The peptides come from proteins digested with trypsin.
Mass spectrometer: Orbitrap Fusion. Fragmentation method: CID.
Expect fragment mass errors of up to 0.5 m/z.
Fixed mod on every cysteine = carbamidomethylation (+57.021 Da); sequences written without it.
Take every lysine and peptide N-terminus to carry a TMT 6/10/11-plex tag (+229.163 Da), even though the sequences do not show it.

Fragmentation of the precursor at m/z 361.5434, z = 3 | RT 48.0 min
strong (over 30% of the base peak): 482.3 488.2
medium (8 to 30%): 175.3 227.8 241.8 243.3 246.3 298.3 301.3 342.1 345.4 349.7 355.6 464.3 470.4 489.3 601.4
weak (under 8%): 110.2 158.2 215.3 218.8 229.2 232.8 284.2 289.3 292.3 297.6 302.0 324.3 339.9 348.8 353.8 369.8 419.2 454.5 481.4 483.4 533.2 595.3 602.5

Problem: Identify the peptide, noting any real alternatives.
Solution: DHLELAR (prob. 98%)

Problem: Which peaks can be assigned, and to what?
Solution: 482.3 is b2, 488.2 is y4, 301.3 is y5^2, 241.8 is b2^2, 175.3 is y1, 298.3 is b3^2, 464.3 is b2-H2O, 601.4 is y5, 489.3 is y4 13C, 246.3 is y2, 345.4 is b1, 470.4 is y4-H2O, 483.4 is b2 13C, 419.2 is b5^2, 369.8 is y6^2, 595.3 is b3, 158.2 is y1-NH3, 110.2 is imm H, 602.5 is y5 13C